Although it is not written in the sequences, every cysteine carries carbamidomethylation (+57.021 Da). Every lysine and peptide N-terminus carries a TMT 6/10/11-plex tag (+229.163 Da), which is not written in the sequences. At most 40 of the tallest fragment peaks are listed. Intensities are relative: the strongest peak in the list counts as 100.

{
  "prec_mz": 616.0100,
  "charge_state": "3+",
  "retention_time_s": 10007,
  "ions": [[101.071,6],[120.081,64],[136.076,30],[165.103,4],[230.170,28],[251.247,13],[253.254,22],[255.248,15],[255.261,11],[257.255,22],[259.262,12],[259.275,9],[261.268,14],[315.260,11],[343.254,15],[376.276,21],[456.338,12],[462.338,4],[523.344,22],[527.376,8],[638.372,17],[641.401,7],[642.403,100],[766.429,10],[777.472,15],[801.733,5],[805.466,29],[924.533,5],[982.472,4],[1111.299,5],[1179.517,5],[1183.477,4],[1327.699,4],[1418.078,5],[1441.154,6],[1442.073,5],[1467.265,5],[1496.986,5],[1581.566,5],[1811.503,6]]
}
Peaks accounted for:
m/z 376.276: y1
m/z 523.344: y2
m/z 638.372: y3
m/z 766.429: y4
m/z 343.254: b1
m/z 456.338: b2
m/z 527.376: b3
m/z 642.403: b4
m/z 805.466: b5
m/z 315.260: a1
m/z 777.472: a5
m/z 101.071: imm Q
m/z 120.081: imm F
m/z 136.076: imm Y
m/z 230.170: whole tag
Best candidate: ILADYFQQDFK
Confidence: 99%
Formula: C82[13C]8H134N16[15N]2O23
Calculated monoisotopic mass: 1845.0078 Da
Error: +0.2 ppm
Observed mass: 1845.008 Da
Residues whose order the peaks leave open: F6-Q7

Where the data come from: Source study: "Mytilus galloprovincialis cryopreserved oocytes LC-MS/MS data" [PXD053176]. Taxonomy: Mytilus galloprovincialis. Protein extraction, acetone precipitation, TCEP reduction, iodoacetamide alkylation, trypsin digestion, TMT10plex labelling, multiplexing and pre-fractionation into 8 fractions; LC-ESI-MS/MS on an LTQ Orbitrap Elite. enzyme=trypsin. The instrument in this experiment was LTQ Orbitrap Elite.